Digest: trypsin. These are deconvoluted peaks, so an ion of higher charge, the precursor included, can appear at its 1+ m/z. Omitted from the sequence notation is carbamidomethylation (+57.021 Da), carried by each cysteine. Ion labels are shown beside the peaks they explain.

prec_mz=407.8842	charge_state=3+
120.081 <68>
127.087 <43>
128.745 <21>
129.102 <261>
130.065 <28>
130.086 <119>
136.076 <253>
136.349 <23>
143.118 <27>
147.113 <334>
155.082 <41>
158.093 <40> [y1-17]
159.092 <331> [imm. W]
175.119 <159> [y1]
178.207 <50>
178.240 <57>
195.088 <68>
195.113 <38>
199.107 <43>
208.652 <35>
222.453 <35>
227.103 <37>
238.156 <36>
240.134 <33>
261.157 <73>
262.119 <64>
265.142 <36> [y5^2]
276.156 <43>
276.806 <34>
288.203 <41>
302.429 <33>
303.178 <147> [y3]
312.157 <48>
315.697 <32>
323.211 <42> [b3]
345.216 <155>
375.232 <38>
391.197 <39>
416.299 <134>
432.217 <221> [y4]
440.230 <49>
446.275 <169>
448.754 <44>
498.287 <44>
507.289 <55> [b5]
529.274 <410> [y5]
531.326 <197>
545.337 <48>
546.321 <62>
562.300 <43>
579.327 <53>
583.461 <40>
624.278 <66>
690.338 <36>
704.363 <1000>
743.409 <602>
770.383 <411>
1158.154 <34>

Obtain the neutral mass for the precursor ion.
1220.631 Da, calculated as (m/z − 1.00728) × 3.

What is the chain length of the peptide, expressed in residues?
11 residues in total.

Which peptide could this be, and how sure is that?
KPPPSWPEAGR - 0.99